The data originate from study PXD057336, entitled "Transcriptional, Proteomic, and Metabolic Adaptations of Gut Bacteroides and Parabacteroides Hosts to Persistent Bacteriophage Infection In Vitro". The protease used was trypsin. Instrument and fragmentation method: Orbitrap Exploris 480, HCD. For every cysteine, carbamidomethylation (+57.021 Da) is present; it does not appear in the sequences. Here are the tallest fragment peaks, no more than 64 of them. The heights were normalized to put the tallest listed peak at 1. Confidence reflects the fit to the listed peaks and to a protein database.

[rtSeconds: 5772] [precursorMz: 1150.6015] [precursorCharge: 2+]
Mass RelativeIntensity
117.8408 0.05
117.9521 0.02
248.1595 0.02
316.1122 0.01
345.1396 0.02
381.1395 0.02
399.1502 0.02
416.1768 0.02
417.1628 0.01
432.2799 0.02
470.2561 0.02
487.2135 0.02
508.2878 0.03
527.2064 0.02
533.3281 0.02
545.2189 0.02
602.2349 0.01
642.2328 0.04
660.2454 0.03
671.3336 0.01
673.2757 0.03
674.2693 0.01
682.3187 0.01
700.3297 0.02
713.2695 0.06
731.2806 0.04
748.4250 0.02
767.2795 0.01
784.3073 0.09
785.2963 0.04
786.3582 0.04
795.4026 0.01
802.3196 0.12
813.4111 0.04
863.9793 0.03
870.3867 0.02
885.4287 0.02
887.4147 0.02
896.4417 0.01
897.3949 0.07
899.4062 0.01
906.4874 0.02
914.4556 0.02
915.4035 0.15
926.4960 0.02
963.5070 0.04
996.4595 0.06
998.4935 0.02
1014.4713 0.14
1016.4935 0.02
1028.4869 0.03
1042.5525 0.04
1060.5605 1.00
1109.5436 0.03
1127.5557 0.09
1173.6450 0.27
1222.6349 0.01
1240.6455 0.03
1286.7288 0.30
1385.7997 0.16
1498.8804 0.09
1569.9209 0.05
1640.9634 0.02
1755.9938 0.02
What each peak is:
m/z 248.16: y2 +TK
m/z 432.28: y4 +AL
m/z 533.33: y5 +T
m/z 748.43: y7 +NT
m/z 906.49: y9 +GT
m/z 963.51: y10 +G
m/z 1060.56: y11 +P
m/z 1173.65: y12 +L
m/z 1286.73: y13 +L
m/z 1385.80: y14 +V
m/z 1498.88: y15 +L
m/z 1569.92: y16 +A
m/z 1640.96: y17 +A
m/z 1755.99: y18 +D
m/z 316.11: b3 +EDA
m/z 417.16: b4 +T
m/z 545.22: b5 +Q
m/z 660.25: b6 +D
m/z 731.28: b7 +A
m/z 802.32: b8 +A
m/z 915.40: b9 +L
m/z 1014.47: b10 +V
m/z 1127.56: b11 +L
m/z 1240.65: b12 +L
m/z 1042.55: y11-H2O
m/z 399.15: b4-H2O
m/z 527.21: b5-H2O
m/z 642.23: b6-H2O
m/z 713.27: b7-H2O
m/z 784.31: b8-H2O
m/z 785.30: b8-NH3
m/z 897.39: b9-H2O
m/z 996.46: b10-H2O
m/z 1109.54: b11-H2O
m/z 1222.63: b12-H2O
m/z 887.41: a9
m/z 345.14: internal TQD
m/z 416.18: internal DATQ
Shortlist:
1. EDATQDAALVLLPGGTNTTALTK (prob. 0.99)
Modified residues: none; Formula: C98H166N26O37; Calculated monoisotopic mass: 2299.1907 Da; Mass error: -1.0 ppm; Intensity explained: 85%; Neutral mass: 2299.188 Da; Residues whose order the peaks leave open: E1-A3, G15-T16, N17-T18, A20-L21, T22-K23